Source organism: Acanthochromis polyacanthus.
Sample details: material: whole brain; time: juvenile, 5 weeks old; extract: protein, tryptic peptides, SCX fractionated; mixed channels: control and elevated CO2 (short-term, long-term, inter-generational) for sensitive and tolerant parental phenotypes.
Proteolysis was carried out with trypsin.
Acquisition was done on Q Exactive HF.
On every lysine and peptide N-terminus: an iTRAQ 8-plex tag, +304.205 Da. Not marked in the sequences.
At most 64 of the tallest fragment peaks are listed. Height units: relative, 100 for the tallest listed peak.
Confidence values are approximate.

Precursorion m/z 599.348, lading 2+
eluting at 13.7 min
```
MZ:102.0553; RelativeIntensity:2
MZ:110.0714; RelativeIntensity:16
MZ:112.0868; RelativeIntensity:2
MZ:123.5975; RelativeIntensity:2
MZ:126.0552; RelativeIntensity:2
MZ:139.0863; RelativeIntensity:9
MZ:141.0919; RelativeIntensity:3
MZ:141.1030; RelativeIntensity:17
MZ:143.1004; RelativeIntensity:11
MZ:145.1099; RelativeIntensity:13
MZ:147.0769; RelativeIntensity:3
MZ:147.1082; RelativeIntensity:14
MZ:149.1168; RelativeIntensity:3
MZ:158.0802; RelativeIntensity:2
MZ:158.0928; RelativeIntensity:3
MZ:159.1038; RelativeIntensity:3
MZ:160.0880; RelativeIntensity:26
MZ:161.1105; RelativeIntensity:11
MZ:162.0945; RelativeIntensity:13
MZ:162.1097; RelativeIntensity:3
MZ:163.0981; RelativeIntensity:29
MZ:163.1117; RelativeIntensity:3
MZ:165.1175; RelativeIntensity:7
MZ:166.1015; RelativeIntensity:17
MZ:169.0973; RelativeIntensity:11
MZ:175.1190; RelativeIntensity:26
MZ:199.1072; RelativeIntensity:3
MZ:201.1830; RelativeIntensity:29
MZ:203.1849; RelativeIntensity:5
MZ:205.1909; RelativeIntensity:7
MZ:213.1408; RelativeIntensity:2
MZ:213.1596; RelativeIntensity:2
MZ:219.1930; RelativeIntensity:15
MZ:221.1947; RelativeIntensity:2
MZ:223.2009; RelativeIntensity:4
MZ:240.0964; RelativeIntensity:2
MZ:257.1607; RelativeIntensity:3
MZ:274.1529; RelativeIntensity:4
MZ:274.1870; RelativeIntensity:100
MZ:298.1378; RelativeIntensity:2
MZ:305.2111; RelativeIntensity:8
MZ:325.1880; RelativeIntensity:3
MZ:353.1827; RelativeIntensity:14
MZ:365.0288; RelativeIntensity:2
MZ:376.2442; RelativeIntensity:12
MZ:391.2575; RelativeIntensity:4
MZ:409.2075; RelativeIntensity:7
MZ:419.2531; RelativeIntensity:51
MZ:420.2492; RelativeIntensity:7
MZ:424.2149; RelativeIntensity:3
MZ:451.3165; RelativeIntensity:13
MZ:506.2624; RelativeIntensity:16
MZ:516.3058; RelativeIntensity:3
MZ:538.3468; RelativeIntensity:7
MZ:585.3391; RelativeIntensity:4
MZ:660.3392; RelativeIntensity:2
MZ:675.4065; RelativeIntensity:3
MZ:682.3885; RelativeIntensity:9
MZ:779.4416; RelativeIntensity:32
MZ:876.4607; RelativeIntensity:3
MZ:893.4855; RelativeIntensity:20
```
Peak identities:
175.12	y1
274.19	y2
585.34	y5
682.39	y6
779.44	y7
419.25	b1
516.31	b2
158.09	y1-17
257.16	y2-17
391.26	a1
409.21	internal PPVD
506.26	internal PPPVD
112.09	immonium R-17
305.21	cleaved tag
Candidates, best first:
1) NPPPVDVR	99%
Mods: only the fixed ones; Explained intensity: 41%; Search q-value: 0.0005; Neutral mass: 1196.681 Da